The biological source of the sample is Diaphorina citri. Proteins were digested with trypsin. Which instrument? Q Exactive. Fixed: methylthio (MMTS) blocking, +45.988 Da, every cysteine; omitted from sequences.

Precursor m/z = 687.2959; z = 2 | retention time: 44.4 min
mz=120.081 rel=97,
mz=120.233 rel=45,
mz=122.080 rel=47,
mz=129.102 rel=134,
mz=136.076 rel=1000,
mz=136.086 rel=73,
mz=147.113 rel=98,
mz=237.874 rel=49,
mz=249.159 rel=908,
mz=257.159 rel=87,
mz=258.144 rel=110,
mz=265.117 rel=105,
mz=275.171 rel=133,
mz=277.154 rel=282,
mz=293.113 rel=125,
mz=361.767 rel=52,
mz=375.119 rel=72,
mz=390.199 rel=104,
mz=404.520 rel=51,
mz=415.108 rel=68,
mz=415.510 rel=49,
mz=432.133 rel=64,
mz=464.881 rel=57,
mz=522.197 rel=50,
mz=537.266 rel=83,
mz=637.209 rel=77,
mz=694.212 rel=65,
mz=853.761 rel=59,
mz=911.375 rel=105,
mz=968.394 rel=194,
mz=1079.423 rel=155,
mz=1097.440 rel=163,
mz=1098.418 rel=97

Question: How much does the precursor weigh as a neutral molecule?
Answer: Neutral mass = 2 × (m/z − 1.00728) = 1372.577 Da.

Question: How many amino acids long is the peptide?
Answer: The peptide is 11 residues long.

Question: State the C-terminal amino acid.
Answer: K, that is, lysine.

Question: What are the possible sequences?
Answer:
* IYEGPCQFDQK: confident

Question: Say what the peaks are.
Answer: 120.081 imm(F) | 129.102 y_1-H2O | 136.076 imm(Y) | 147.113 y_1 | 249.159 a_2 | 257.159 y_2-H2O | 258.144 y_2-NH3 | 265.117 int(YE-CO) | 275.171 y_2 | 277.154 b_2 | 293.113 int(YE) | 390.199 y_3 | 537.266 y_4 | 637.209 int(PCQFD) | 911.375 y_7 | 968.394 y_8 | 1079.423 y_9-H2O | 1097.440 y_9

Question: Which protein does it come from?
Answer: Ervatamin-C-like (LOC103515421, A0A1S3DBH8), residues 229 to 239.

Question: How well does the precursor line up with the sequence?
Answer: The calculated m/z is 687.2969, so the error is -1.4 ppm.

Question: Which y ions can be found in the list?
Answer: y1, y2, y3, y4, y7, y8 and y9.

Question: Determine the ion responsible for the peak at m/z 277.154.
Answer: The m/z 277.154 peak is b_2, meaning the first 2 residues (IY), charge 1+.